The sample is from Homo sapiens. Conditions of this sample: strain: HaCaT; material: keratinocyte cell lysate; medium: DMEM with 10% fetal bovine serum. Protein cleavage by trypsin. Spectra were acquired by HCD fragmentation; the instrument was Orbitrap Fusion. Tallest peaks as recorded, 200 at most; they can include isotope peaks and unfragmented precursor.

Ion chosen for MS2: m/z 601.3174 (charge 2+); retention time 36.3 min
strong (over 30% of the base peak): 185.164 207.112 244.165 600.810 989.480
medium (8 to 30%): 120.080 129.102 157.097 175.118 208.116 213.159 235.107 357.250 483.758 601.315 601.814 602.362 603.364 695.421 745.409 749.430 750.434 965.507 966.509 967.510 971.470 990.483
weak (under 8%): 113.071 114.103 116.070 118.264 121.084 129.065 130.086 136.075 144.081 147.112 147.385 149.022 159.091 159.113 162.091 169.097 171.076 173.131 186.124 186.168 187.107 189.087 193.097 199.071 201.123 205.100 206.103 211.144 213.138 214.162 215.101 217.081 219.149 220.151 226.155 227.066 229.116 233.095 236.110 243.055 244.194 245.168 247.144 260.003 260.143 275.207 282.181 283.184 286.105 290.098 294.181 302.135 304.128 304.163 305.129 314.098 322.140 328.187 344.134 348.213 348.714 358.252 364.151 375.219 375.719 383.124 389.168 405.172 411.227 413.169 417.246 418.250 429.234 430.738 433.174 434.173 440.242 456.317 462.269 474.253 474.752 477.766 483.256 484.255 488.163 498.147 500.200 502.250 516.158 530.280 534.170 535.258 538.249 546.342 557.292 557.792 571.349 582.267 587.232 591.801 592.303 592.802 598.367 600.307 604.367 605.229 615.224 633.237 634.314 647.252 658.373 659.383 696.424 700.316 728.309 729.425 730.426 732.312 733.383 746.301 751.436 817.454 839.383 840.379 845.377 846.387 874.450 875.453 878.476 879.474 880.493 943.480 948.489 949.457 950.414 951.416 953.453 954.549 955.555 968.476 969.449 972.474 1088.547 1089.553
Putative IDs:
1. LVS[+27.9949]ESSDVLPK (probable)
Mods: formylation on S3
Molecular formula: C52H88N12O20
Taxon: Homo sapiens
Measured neutral mass: 1200.620 Da
Order not fixed by the main ion series: none
Ion assignments:
129.102  y1-18
130.086  y1-17
147.112  y1
185.164  a2
186.168  a2 isotope
187.107  VS[+27.9949]-28 internal
189.087  ES-28 internal
199.071  ES-18 internal
211.144  LP internal
213.159  b2
214.162  b2 isotope
215.101  VS[+27.9949] internal
217.081  ES internal
226.155  y2-18
244.165  y2
245.168  y2 isotope
290.098  SSD internal
302.135  SDV internal
328.187  b3
357.250  y3
358.252  y3 isotope
389.168  SSDV internal
456.317  y4
571.349  y5
601.315  prec(2+)
601.814  prec(2+) isotope
658.373  y6
728.309  b7-18
745.409  y7
874.450  y8
875.453  y8 isotope
971.470  y9-18
972.474  y9-18 isotope
989.480  y9
990.483  y9 isotope
1088.547  y10
1089.553  y10 isotope